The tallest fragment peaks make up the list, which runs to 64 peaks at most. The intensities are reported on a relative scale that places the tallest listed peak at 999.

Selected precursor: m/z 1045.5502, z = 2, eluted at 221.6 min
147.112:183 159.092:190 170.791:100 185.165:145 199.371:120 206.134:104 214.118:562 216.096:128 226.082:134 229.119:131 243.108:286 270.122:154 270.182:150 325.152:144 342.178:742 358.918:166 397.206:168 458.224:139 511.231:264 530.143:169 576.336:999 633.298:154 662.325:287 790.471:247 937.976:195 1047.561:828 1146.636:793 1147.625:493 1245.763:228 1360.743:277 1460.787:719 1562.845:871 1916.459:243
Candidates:
  VNQWTTNVVEQTLSQLTK selected as M+1 (80%)
  VNQWTTN[Deamidated]VVEQTLSQLTK (10%)
A deamidated peptide is hard to tell from a heavier isotope of the unmodified one.
Organism: Homo sapiens
Neutral mass: 2089.086 Da (M+1 peak)
Fragment ions (best match): 147.112 y1, 576.336 y5, 790.471 y7, 1047.561 y9, 1146.636 y10, 1460.787 y13, 214.118 b2, 342.178 b3, 325.152 b3-NH3, 511.231 b4-NH3, 216.096 TN internal, 229.119 VE internal, 243.108 NQ internal, 458.224 VEQT internal, 159.092 imm W

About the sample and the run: The sample comes from Homo sapiens. The protease used was trypsin. Frag. method: HCD.